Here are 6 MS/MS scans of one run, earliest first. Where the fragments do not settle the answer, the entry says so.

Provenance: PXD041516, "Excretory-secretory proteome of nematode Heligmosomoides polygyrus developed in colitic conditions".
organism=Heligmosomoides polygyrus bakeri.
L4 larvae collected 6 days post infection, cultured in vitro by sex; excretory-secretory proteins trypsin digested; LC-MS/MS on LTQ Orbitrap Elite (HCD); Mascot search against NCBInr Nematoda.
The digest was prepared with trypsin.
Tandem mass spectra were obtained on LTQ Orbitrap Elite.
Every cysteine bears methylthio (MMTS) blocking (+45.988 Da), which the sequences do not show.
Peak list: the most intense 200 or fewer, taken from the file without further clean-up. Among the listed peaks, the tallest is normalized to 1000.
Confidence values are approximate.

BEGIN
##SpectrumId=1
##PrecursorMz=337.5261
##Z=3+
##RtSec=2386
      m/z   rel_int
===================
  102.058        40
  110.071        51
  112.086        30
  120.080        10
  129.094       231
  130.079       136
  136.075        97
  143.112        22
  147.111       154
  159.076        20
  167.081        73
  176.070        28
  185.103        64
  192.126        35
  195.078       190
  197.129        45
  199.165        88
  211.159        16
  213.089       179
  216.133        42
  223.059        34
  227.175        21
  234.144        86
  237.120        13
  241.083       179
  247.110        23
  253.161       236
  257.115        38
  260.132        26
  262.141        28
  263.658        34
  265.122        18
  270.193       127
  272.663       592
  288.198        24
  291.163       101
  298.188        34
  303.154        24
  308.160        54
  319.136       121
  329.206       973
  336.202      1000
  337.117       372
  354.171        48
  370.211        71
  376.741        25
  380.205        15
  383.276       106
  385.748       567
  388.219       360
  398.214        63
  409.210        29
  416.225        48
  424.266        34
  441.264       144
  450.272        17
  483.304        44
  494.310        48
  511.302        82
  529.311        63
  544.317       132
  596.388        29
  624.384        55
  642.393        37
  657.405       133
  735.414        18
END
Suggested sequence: EE[-18.0106]LLRPGSK
Assignment confidence: likely, 65%
Not ruled out: E[-18.0106]ELLRPGSK (long shot, 25%)
The doubt is over which residue is modified.
Annotation under the best match: 147.111: y(1), 234.144: y(2), 291.163: y(3), 388.219: y(4), 544.317: y(5), 272.663: y(5)++, 657.405: y(6), 329.206: y(6)++, 385.748: y(7)++, 441.264: y(8)++, 241.083: b(2), 354.171: b(3), 216.133: y(2)-H2O, 370.211: y(4)-H2O, 263.658: y(5)-H2O++, 376.741: y(7)-H2O++, 213.089: a(2), 227.175: internal-LL, 270.193: internal-LR, 383.276: internal-LLR, 398.214: internal-RPGS, 424.266: internal-LRPG, 494.310: internal-E[-18.0106]LLR, 112.086: R-NH3 immonium

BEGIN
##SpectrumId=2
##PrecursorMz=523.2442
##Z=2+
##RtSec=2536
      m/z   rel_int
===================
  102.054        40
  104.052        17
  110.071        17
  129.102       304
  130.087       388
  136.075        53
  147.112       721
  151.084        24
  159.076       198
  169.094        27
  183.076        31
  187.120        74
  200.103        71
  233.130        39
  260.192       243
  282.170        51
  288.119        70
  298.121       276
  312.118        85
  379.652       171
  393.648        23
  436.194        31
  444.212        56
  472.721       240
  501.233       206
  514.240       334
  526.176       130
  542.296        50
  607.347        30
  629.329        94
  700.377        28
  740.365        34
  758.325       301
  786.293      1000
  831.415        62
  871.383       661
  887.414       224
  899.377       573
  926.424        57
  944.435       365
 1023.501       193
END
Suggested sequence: TGEESPYIK with a sodium ion in place of a proton (+21.982 Da) (unlocalised)
Assignment confidence: very likely, 90%
Annotation: 147.112: y(1), 607.347: y(5), 887.414: y(7), 444.212: y(7)++, 944.435: y(8), 472.721: y(8)++, 159.076: b(2), 288.119: b(3), 526.176: b(5), 786.293: b(7), 899.377: b(8), 129.102: y(1)-H2O, 130.087: y(1)-NH3, 740.365: y(6)-H2O, 926.424: y(8)-H2O, 871.383: a(8), 514.240: p-H2O++, 102.054: E immonium, 136.075: Y immonium

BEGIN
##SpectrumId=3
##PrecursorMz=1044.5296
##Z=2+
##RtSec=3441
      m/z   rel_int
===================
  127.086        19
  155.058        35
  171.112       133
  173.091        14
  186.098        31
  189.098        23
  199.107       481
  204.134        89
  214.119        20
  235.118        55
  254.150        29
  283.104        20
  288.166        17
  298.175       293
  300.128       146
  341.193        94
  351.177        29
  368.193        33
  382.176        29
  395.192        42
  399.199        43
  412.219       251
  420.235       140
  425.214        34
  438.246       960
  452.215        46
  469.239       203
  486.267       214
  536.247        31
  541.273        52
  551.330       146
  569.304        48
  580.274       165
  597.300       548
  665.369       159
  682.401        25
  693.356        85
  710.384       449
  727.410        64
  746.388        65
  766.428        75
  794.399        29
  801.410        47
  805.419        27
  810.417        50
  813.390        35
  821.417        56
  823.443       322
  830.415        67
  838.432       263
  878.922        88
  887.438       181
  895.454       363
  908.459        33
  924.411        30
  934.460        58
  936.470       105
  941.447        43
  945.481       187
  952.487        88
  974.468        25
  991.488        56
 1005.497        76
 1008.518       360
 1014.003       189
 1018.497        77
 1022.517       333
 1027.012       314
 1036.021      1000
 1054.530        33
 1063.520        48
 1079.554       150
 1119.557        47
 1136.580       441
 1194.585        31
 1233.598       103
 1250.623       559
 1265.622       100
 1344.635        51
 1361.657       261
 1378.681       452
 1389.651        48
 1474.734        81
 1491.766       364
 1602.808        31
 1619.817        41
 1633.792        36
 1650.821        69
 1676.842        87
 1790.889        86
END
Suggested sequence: unknown

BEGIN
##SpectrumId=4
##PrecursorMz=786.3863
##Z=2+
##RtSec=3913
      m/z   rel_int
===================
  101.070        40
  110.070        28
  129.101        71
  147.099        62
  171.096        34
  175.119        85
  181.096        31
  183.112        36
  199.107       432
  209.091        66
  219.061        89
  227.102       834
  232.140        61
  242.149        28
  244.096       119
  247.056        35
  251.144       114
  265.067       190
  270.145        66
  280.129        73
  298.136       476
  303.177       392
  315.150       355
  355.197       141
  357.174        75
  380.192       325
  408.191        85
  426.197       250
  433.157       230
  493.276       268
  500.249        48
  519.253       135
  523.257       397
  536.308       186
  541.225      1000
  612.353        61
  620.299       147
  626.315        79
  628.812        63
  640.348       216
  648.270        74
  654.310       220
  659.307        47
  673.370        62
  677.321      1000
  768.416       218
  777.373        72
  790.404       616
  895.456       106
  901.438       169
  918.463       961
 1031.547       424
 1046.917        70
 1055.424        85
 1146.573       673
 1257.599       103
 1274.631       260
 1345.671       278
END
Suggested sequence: [+26.0157]-EAAQDIQLGTTDQR
Assignment confidence: very likely, 90%
Annotation: 175.119: y(1), 303.177: y(2), 519.253: y(4), 620.299: y(5), 677.321: y(6), 790.404: y(7), 918.463: y(8), 1031.547: y(9), 1146.573: y(10), 1274.631: y(11), 1345.671: y(12), 227.102: b(2), 298.136: b(3), 426.197: b(4), 541.225: b(5), 654.310: b(6), 895.456: b(8), 659.307: y(6)-H2O, 901.438: y(8)-NH3, 1257.599: y(11)-NH3, 628.812: y(11)-H2O++, 209.091: b(2)-H2O, 280.129: b(3)-H2O, 408.191: b(4)-H2O, 199.107: a(2), 270.145: a(3), 626.315: a(6), 777.373: p-H2O++, 242.149: internal-IQ, 357.174: internal-QDI, 101.070: Q immonium

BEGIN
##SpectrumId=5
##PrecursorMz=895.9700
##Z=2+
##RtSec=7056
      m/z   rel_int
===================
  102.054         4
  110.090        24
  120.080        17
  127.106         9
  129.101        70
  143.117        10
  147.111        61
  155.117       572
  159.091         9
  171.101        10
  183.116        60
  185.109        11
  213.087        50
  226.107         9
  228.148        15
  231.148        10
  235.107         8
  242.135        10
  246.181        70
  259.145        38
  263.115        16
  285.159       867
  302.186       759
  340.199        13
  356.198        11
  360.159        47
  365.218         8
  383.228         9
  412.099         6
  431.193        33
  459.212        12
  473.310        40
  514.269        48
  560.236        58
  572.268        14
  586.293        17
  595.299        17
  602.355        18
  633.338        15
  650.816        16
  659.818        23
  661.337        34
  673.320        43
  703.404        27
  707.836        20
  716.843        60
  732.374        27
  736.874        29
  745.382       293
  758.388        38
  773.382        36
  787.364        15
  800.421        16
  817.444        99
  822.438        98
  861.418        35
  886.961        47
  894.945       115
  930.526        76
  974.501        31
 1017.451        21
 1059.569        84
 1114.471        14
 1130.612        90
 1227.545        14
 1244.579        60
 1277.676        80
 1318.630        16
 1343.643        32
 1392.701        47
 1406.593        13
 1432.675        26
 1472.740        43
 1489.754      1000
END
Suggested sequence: [+26.0157]-FKPDFAEINTENIVK
Assignment confidence: likely, 75%
Annotation: 147.111: y(1), 246.181: y(2), 473.310: y(4), 602.355: y(5), 703.404: y(6), 817.444: y(7), 930.526: y(8), 1059.569: y(9), 1130.612: y(10), 1277.676: y(11), 1392.701: y(12), 1489.754: y(13), 745.382: y(13)++, 302.186: b(2), 514.269: b(4), 661.337: b(5), 732.374: b(6), 861.418: b(7), 974.501: b(8), 595.299: b(10)++, 1318.630: b(11), 659.818: b(11)++, 1432.675: b(12), 716.843: b(12)++, 773.382: b(13)++, 129.101: y(1)-H2O, 800.421: y(7)-NH3, 1472.740: y(13)-NH3, 736.874: y(13)-NH3++, 285.159: b(2)-NH3, 586.293: b(10)-H2O++, 650.816: b(11)-H2O++, 707.836: b(12)-H2O++, 633.338: a(5), 886.961: p-H2O++, 213.087: internal-PD, 431.193: internal-PDFA, 560.236: internal-PDFAE, 673.320: internal-PDFAEI, 102.054: E immonium, 120.080: F immonium

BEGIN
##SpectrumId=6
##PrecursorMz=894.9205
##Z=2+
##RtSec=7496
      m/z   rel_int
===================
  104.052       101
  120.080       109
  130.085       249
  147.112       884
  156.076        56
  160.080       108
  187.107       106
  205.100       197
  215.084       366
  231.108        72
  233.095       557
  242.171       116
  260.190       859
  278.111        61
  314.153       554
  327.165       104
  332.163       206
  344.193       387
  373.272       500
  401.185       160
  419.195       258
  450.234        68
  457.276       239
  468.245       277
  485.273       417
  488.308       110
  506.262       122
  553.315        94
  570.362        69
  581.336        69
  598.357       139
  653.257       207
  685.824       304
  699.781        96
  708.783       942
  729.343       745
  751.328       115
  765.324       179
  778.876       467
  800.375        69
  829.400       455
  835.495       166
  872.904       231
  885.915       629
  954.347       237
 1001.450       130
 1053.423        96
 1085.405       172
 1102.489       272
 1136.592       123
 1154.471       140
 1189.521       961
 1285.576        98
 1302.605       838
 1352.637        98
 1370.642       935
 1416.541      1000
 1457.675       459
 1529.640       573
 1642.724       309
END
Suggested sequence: MTVSPDGEDVTFDLLK plus a sodium ion in place of a proton (+21.982 Da), site not determined
Assignment confidence: very likely, 90%
Annotation: 147.112: y(1), 488.308: y(4), 835.495: y(7), 1136.592: y(10), 1370.642: y(12), 685.824: y(12)++, 1457.675: y(13), 729.343: y(13)++, 778.876: y(14)++, 829.400: y(15)++, 233.095: b(2), 332.163: b(3), 419.195: b(4), 653.257: b(6), 954.347: b(9), 1053.423: b(10), 1154.471: b(11), 1529.640: b(14), 1642.724: b(15), 130.085: y(1)-NH3, 1352.637: y(12)-H2O, 215.084: b(2)-H2O, 314.153: b(3)-H2O, 401.185: b(4)-H2O, 205.100: a(2), 885.915: p-H2O++, 187.107: internal-VS, 104.052: M immonium, 120.080: F immonium